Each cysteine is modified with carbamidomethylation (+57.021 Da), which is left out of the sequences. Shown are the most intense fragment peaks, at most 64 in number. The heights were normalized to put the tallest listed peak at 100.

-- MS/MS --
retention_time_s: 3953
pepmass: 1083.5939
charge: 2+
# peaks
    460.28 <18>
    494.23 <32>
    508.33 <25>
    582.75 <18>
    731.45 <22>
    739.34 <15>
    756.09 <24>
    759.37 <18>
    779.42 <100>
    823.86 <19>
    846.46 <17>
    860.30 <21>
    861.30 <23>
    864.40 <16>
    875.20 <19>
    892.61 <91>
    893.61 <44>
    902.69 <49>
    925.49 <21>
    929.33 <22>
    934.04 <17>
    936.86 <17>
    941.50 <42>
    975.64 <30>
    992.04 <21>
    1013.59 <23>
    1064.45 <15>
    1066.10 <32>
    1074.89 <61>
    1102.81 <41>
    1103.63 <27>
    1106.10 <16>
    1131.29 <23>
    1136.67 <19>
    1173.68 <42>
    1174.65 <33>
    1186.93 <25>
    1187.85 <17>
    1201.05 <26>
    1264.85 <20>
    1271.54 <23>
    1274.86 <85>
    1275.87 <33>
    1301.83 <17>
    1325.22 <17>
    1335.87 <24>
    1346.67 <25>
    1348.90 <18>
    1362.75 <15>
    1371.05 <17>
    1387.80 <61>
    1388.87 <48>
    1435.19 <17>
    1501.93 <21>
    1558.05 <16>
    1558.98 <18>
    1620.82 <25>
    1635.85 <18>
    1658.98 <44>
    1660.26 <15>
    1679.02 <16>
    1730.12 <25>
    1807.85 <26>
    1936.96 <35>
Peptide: LGEHATGLLTAAEAQATALVTK
Assignment confidence: almost certain, 99%
Alternative assignments: nothing close
Formula: C94H160N26O32 | Precursor mass error: +1.9 ppm | Share of listed intensity explained: 55% | Bond coverage: 12 of 21 | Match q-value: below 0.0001 | Protein match: Adhesin (H641_01903, U1GMJ2) | Position in protein: 80-101 | Protein's organism: Cutibacterium granulosum | Precursor neutral mass: 2165.173 Da | Residues the ladder does not order: L1-E3, G7-L8, A12-E13, Q15-T17, L19-K22
Fragment ions: 460.28: y4 | 508.33: b5 | 779.42: b8 | 892.61: b9 | 893.61: b9 13C | 902.69: y9 | 934.04: y19^2 | 975.64: b10-H2O | 1013.59: y10-H2O | 1064.45: b11 | 1074.89: parent-H2O^2 | 1102.81: y11 | 1103.63: y11 13C | 1173.68: y12 | 1174.65: y12 13C | 1264.85: b13 | 1274.86: y13 | 1275.87: y13 13C | 1335.87: b14 | 1387.80: y14 | 1388.87: y14 13C | 1558.05: y16 | 1558.98: y16 13C | 1635.85: b17 | 1658.98: y17 | 1730.12: y18

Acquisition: The material is from Cutibacterium granulosum DSM 20700. Peptides were produced with trypsin as the protease. Tandem mass spectra were obtained on Orbitrap Fusion Lumos by means of CID fragmentation. The fragment scans are low resolution (about ±0.5 m/z).